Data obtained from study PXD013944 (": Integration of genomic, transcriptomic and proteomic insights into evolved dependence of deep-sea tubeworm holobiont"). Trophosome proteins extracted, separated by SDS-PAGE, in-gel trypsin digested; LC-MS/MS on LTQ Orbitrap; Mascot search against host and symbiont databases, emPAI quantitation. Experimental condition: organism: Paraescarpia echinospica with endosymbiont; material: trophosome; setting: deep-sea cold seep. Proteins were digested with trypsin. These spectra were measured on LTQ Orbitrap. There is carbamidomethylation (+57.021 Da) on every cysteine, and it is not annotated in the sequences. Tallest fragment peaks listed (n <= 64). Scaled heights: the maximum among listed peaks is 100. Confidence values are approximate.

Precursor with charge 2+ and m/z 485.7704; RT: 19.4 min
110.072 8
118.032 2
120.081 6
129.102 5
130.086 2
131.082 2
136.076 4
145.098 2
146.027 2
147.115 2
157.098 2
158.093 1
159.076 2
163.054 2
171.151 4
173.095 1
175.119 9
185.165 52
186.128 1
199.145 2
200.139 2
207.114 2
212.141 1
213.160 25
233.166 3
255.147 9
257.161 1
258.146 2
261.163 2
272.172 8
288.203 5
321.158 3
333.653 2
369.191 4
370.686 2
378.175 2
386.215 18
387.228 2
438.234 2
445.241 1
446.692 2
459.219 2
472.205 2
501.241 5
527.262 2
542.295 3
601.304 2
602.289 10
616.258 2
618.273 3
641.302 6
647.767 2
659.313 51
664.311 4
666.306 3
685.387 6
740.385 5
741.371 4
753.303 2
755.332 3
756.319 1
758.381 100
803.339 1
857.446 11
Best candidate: IVVGTDNPR [near certain]
Monoisotopic mass: 969.5243 Da
Mass error: +2.0 ppm
Explained intensity: 76%
Cleavages seen: 8 of 8
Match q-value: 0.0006
Observed mass: 969.526 Da
Order taken from the database: none
Assigned peaks: 175.119 is y1, 272.172 is y2, 386.215 is y3, 501.241 is y4, 602.289 is y5, 659.313 is y6, 758.381 is y7, 857.446 is y8, 213.160 is b2, 158.093 is y1-NH3, 255.147 is y2-NH3, 369.191 is y3-NH3, 641.302 is y6-H2O, 321.158 is y6-H2O^2, 370.686 is y7-H2O^2, 185.165 is a2, 129.102 is int(VG-CO), 131.082 is int(GT-CO), 157.098 is int(VG), 159.076 is int(GT), 171.151 is int(VV-CO), 199.145 is int(VV), 258.146 is int(VGT)